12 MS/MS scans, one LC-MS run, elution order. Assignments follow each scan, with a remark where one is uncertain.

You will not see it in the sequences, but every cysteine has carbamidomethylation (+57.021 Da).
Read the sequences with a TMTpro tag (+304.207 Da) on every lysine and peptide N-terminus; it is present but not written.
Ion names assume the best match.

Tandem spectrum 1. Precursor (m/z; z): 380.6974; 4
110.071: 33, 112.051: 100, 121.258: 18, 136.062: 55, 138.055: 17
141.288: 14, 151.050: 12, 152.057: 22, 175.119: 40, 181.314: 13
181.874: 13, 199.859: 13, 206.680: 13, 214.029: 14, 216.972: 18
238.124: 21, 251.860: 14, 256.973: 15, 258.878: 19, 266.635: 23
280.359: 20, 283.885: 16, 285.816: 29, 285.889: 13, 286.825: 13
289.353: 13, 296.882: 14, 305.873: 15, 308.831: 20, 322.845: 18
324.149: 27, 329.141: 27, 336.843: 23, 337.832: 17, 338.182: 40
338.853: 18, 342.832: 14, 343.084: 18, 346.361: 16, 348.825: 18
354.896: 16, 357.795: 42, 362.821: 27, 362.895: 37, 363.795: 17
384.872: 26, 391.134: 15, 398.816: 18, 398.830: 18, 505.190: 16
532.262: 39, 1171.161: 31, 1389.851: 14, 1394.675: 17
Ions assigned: -
Likeliest peptide: no peptide assigned

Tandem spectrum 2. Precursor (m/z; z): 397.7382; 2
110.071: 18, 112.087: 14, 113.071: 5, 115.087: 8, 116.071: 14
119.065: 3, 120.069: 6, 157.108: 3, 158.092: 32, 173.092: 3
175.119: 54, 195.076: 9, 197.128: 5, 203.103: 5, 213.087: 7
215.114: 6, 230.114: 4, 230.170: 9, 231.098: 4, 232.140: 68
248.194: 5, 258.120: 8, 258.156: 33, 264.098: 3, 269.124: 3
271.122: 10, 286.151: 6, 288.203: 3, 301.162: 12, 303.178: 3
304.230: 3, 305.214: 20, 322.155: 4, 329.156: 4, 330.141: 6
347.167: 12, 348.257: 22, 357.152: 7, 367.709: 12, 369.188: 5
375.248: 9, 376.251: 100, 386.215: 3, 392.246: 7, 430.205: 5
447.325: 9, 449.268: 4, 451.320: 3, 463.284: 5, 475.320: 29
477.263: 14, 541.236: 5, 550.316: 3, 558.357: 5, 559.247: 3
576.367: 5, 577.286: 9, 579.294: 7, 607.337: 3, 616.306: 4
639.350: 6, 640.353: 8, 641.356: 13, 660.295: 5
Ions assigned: -
Likeliest peptide: unknown

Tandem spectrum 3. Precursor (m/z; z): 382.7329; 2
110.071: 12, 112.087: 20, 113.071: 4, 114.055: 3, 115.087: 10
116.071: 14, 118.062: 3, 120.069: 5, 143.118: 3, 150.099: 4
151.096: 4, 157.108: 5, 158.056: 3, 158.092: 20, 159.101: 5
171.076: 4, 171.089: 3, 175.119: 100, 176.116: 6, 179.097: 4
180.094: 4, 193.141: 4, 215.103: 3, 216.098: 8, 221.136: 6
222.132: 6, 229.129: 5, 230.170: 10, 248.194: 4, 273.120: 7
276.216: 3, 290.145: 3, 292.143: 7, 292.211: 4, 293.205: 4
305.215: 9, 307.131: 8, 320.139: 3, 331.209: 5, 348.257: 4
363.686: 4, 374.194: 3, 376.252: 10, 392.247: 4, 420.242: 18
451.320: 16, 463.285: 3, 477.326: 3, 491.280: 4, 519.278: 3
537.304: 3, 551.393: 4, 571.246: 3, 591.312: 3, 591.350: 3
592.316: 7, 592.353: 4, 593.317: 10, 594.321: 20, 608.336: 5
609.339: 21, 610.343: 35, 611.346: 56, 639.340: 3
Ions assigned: -
Likeliest peptide: not identified

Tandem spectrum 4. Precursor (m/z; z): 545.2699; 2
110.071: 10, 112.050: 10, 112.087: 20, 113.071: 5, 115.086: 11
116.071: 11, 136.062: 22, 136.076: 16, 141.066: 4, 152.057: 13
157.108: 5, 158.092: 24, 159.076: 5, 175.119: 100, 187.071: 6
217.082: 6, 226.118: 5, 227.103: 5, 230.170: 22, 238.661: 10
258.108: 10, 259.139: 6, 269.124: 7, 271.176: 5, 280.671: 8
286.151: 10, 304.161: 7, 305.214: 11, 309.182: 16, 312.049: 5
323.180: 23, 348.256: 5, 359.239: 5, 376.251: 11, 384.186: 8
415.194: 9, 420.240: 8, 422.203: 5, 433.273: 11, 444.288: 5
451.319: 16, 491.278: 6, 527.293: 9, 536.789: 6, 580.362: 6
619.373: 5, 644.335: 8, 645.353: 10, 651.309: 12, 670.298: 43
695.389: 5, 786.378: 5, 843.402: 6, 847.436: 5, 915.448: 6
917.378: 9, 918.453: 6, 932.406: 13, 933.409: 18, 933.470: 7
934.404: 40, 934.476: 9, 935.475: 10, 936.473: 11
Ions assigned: -
Likeliest peptide: no reliable match

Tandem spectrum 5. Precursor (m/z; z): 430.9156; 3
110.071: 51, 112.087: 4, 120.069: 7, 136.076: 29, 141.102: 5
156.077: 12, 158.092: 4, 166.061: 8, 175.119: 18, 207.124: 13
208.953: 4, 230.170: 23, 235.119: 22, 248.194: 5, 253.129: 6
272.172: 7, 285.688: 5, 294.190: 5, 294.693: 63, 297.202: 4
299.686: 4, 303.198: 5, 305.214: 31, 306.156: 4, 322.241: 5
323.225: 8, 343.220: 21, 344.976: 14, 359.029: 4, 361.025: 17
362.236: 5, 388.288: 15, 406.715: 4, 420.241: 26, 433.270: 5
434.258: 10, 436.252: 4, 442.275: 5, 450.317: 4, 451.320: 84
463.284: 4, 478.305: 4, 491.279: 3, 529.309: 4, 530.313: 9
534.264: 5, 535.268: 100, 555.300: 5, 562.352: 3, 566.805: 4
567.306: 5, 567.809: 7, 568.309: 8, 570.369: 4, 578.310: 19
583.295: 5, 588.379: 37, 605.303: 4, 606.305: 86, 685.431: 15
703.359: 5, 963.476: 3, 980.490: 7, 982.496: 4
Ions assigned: -
Likeliest peptide: no reliable match

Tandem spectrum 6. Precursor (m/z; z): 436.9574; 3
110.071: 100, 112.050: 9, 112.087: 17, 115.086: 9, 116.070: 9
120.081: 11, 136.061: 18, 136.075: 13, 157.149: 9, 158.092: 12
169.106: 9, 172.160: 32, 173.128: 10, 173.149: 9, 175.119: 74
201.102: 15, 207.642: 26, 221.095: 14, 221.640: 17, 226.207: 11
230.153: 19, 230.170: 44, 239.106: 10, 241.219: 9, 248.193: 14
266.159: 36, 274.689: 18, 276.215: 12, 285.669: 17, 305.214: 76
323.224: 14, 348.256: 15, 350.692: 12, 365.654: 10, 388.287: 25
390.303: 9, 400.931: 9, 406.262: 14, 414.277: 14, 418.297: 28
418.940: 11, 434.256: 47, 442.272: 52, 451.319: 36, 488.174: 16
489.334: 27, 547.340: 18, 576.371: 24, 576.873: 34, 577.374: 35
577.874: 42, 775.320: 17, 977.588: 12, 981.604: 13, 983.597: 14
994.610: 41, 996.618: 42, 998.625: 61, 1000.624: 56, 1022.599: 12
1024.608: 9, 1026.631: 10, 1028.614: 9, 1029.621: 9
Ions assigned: -
Likeliest peptide: no confident match

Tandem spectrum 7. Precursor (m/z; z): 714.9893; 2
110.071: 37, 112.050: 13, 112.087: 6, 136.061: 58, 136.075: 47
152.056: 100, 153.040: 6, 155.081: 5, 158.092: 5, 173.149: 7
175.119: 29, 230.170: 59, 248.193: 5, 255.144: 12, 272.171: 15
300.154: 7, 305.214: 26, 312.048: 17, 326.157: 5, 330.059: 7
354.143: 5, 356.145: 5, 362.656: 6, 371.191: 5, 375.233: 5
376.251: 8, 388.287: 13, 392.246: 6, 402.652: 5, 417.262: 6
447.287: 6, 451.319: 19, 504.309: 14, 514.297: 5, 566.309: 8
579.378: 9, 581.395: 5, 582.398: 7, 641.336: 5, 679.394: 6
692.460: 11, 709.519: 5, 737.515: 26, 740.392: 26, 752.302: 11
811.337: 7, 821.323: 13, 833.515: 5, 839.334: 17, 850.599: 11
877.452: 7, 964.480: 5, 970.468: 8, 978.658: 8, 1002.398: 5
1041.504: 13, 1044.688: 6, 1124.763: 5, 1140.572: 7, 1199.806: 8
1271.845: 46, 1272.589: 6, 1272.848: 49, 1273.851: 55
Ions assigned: -
Likeliest peptide: unknown

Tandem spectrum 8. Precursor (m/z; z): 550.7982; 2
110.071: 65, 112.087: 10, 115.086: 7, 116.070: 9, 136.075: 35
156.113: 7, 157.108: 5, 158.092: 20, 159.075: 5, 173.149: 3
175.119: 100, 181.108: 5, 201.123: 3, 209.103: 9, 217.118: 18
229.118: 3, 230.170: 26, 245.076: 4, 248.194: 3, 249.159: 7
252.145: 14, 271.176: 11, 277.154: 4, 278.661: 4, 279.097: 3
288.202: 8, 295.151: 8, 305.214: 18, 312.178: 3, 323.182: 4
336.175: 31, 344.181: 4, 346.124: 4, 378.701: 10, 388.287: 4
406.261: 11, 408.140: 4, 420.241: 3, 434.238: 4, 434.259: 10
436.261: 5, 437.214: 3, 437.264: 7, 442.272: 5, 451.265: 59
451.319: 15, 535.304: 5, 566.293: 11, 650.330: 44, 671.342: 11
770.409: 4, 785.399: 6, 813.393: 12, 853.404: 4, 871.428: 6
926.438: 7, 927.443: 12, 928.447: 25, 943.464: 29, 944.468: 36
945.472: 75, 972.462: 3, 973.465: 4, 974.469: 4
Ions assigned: -
Likeliest peptide: no peptide assigned

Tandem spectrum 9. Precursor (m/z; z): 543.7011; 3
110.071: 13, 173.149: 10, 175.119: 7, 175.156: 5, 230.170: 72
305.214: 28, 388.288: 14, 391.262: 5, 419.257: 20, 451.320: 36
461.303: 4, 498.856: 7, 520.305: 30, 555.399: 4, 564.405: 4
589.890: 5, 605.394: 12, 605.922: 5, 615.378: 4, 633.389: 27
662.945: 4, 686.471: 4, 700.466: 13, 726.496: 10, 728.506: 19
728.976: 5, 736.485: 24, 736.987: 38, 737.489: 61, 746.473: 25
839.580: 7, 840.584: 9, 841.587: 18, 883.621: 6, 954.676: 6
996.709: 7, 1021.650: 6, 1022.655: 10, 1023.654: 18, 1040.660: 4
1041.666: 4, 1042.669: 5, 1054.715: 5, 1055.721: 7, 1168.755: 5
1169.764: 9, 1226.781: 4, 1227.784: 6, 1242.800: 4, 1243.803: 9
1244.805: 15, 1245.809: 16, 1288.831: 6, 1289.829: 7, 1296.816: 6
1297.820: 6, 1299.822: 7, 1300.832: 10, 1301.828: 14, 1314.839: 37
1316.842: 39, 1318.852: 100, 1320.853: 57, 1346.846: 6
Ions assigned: -
Likeliest peptide: unidentified

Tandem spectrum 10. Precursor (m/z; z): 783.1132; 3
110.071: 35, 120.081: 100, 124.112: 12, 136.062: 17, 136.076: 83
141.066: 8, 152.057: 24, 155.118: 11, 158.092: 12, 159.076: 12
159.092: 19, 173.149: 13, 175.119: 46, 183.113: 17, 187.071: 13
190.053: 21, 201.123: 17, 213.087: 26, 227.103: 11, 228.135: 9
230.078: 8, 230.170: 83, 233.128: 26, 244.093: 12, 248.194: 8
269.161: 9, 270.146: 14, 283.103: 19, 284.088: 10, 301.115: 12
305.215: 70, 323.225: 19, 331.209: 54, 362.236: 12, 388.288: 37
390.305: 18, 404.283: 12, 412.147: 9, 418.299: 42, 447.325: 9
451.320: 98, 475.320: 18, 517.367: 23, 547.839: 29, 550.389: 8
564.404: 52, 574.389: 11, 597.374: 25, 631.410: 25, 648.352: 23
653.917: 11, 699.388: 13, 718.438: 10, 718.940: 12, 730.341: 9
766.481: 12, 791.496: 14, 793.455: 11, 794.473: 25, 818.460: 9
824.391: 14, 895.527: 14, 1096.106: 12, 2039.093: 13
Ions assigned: {"175.119": "y1", "331.209": "y3", "362.236": "b1", "475.320": "b2", "793.455": "b5", "158.092": "y1-NH3", "447.325": "a2", "120.081": "immonium F", "305.215": "intact tag"}
Likeliest peptide: GIFNGFSVTLKEDGVR (60%)

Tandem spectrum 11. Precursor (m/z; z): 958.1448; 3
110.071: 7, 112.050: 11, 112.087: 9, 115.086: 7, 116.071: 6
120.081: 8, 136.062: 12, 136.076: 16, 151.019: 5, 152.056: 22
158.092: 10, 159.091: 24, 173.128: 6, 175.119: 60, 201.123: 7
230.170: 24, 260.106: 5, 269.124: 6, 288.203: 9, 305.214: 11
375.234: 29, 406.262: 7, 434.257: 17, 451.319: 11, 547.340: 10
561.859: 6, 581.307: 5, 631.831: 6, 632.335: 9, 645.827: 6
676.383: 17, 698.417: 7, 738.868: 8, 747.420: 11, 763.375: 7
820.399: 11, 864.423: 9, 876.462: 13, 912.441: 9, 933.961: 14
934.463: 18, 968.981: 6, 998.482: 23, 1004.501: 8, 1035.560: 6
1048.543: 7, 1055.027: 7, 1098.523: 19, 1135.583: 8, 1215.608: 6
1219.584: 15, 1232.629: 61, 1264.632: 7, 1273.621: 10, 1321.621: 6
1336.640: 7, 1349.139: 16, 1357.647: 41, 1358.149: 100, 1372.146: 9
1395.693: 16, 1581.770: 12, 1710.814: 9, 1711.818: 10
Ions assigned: -
Likeliest peptide: unidentified

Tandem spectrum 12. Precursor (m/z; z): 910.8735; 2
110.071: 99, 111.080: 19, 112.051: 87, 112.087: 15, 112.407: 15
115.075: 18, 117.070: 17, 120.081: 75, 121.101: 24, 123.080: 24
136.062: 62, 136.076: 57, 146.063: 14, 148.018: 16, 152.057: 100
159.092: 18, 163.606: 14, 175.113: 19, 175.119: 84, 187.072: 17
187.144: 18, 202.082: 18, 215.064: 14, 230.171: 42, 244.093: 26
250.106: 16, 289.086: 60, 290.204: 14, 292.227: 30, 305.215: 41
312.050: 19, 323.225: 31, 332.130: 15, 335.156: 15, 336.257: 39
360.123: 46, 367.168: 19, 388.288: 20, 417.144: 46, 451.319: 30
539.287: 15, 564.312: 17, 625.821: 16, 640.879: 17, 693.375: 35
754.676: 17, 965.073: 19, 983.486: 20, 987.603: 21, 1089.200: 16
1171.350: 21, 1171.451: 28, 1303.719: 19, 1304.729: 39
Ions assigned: -
Likeliest peptide: unidentified

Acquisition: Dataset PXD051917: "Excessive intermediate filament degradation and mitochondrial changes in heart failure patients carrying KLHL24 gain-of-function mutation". The sample analysed here came from Homo sapiens. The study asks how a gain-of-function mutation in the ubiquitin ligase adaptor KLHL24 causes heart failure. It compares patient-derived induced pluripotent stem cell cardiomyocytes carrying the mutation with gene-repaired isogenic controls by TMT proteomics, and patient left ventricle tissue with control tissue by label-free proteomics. Digest: trypsin. Spectra were acquired by HCD fragmentation; the instrument was Orbitrap Exploris 480.